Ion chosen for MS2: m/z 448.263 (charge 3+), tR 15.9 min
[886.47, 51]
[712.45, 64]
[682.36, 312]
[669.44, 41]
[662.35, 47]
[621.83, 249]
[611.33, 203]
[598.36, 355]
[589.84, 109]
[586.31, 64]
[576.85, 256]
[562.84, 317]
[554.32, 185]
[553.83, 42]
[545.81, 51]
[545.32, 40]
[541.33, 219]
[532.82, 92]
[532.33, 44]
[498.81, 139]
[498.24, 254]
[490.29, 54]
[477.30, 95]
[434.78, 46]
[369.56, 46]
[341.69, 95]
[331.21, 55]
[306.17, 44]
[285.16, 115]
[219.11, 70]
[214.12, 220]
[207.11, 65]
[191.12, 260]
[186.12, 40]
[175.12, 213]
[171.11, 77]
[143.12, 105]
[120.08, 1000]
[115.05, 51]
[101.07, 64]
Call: FAQQRPLK[+43.0058]GVR
Estimated confidence: 0.75
Precursor neutral mass: 1341.767 Da
Identified fragments: 175.12 y1; 331.21 y3; 712.45 y6; 434.78 y7 2+; 498.81 y8 2+; 562.84 y9 2+; 598.36 y10 2+; 219.11 b2; 490.29 y8-NH3 2+; 554.32 y9-NH3 2+; 589.84 y10-NH3 2+; 191.12 a2; 101.07 Imm-Q; 120.08 Imm-F

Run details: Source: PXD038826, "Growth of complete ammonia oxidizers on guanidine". Organism: Candidatus Nitrospira inopinata. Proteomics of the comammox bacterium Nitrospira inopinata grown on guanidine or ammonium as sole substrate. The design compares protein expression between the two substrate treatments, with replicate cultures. Protease: trypsin. Acquired on Q Exactive HF with HCD.